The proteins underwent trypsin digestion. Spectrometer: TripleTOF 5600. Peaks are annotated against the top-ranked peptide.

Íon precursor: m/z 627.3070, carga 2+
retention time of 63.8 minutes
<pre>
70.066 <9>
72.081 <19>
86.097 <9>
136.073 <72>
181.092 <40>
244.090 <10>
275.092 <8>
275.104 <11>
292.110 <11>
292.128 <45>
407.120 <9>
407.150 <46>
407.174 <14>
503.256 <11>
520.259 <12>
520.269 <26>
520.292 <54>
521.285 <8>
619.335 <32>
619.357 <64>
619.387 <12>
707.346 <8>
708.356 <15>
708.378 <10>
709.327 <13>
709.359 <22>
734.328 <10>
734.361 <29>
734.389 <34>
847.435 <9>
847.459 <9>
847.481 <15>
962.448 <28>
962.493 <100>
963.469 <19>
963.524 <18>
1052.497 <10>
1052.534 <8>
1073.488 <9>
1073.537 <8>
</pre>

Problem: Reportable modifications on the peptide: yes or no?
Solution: None to report.

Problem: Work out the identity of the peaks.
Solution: P immonium at 70.066; V immonium at 72.081; L/I immonium at 86.097; Y immonium at 136.073; internal QD at 244.090; b(2)-NH3 at 275.104; b(2) at 292.128; b(3) at 407.150; y(4)-NH3 at 503.256; b(4) at 520.259; y(4) at 520.292; y(5) at 619.357; b(6) at 734.328; y(6) at 734.389; y(7) at 847.459; y(8) at 962.493; y(9)-NH3 at 1073.537

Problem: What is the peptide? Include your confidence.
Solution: YQDIDVPTFR
Certainty: secure
Close rivals: none found

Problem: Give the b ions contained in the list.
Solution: b2, b3, b4 and b6.

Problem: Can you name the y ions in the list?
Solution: y4, y5, y6, y7 and y8.

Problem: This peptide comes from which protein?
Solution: lipoate--protein ligase (Lreu_1677, A5VM42, Limosilactobacillus reuteri), residues 194 to 203.

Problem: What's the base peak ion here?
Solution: The identity of the m/z 962.493 peak is y(8): the last 8 residues (DIDVPTFR), charge 1+.